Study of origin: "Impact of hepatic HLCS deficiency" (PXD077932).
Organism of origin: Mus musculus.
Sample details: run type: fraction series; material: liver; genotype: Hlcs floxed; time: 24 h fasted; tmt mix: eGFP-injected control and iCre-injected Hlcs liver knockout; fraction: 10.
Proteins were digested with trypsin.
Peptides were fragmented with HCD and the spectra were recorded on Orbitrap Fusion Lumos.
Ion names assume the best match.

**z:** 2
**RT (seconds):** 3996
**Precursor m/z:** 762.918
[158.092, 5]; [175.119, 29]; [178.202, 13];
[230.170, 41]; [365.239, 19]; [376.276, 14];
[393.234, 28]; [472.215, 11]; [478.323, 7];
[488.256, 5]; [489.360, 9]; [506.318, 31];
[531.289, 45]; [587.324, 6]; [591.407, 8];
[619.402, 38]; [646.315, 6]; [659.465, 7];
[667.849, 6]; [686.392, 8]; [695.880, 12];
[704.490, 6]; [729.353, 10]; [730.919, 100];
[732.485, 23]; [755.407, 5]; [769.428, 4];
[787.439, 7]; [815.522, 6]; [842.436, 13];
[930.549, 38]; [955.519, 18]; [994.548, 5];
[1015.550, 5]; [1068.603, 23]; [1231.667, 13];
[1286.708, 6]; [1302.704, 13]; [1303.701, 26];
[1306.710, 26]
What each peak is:
* 175.119 = y1
* 531.289 = y4
* 646.315 = y5
* 393.234 = b1
* 506.318 = b2
* 619.402 = b3
* 732.485 = b4
* 994.548 = b6
* 158.092 = y1-NH3
* 729.353 = y6-CH4SO
* 842.436 = y7-CH4SO
* 955.519 = y8-CH4SO
* 1068.603 = y9-CH4SO
* 815.522 = b5-CH4SO
* 930.549 = b6-CH4SO
* 365.239 = a1
* 478.323 = a2
* 591.407 = a3
* 704.490 = a4
* 730.919 = prec-CH4SO++
* 230.170 = cleaved tag
Top candidate: [TMT6plex]-YLLLM[Oxidation]DLQDR
Match probability: 99%
Modifications: a TMT 6/10/11-plex tag on the N-terminus and oxidation on M5 | Elemental formula: C65[13C]4H114N15[15N]O20S | Monoisotopic mass: 1523.8221 Da | Bonds covered: 7 of 9 | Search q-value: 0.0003 | Protein: NADP-dependent malic enzyme (Me1, P06801) | Species: Mus musculus | Stretches of unproven order: L7-D9